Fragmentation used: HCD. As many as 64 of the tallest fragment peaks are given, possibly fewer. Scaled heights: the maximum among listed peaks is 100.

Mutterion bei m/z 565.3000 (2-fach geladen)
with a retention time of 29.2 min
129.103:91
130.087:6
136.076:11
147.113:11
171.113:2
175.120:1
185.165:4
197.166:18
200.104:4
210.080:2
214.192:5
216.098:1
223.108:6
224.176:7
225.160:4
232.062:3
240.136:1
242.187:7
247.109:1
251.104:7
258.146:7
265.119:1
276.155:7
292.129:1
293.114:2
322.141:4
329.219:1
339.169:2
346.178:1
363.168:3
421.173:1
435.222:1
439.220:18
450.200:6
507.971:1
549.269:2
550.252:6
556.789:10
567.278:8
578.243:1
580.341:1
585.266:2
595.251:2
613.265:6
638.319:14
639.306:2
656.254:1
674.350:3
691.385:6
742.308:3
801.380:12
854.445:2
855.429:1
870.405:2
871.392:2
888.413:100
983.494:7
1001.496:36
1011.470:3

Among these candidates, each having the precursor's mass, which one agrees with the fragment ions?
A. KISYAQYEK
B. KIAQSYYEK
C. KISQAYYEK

A
Counting the matched b and y ions gives 13 for A, 9 for B and 11 for C.

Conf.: near certain
Peak assignments:
m/z 147.113: y1
m/z 276.155: y2
m/z 439.220: y3
m/z 567.278: y4
m/z 638.319: y5
m/z 801.380: y6
m/z 888.413: y7
m/z 1001.496: y8
m/z 242.187: b2
m/z 329.219: b3
m/z 691.385: b6
m/z 854.445: b7
m/z 983.494: b8
m/z 129.103: y1-18
m/z 130.087: y1-17
m/z 258.146: y2-18
m/z 549.269: y4-18
m/z 550.252: y4-17
m/z 870.405: y7-18
m/z 871.392: y7-17
m/z 224.176: b2-18
m/z 225.160: b2-17
m/z 674.350: b6-17
m/z 214.192: a2
m/z 556.789: prec-17^2
m/z 200.104: AQ internal
m/z 223.108: SY-28 internal
m/z 251.104: SY internal
m/z 265.119: YE-28 internal
m/z 292.129: QY internal
m/z 293.114: YE internal
m/z 322.141: SYA internal
m/z 363.168: YAQ internal
m/z 421.173: QYE internal
m/z 450.200: SYAQ internal
m/z 136.076: imm. Y